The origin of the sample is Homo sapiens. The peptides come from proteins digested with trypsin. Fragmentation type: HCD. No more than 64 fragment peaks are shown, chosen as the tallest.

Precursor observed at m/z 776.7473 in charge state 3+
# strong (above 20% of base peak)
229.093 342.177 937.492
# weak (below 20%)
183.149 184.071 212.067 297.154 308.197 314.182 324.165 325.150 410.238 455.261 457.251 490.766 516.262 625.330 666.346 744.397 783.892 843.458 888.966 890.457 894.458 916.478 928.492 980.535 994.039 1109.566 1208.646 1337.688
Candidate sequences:
1. NNLLPPIGTAEVEHVSTVGPQR | near certain
PTMs: none; Formula: C101H166N30O33; Calculated monoisotopic mass: 2327.2234 Da; Precursor mass error: -1.4 ppm; Backbone bonds with an ion: 12 of 21; Taxon: Homo sapiens; Observed mass: 2327.220 Da
Peak assignments:
212.07 b(2)-NH3
229.09 b(2)
308.20 internal LPP
314.18 a(3)
324.17 b(3)-H2O
325.15 b(3)-NH3
342.18 b(3)
455.26 b(4)
457.25 y(4)
490.77 y(9)++
744.40 y(7)
783.89 y(15)++
843.46 y(8)
888.97 y(17)++
928.49 y(18)-H2O++
937.49 y(18)++
980.54 y(9)
994.04 y(19)++
1109.57 y(10)
1208.65 y(11)
1337.69 y(12)